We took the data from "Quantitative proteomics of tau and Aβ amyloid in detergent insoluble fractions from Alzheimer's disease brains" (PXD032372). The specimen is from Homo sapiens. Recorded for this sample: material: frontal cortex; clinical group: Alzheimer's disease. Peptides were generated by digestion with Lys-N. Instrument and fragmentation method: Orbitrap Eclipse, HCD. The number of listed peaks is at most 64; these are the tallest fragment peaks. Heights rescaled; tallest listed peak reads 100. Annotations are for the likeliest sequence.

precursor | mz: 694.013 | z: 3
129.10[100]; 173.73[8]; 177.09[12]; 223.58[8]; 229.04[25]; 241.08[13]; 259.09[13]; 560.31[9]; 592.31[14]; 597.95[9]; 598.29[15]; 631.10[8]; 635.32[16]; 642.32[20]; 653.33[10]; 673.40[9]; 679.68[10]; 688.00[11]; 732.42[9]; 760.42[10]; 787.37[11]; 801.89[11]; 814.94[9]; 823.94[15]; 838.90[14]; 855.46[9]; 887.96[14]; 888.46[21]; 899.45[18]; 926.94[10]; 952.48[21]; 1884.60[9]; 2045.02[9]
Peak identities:
ion	m/z
y2 +AS	177.09
y17(2+)	926.94
b6	560.31
b8 +LS	760.42
b16(2+)	887.96
b17(2+) +E	952.48
b16(2+)+i	888.46
Peptide: KVSSTGLSLKKEEEEEEAS
Reliability: 90%
Modifications: none
Formula: C86H146N22O37
Monoisotopic mass: 2079.0219 Da
Species: Homo sapiens
Neutral mass: 2079.017 Da
Stretches of unproven order: K1-V2, S3-G6, L7-S8, L9-E16, A18-S19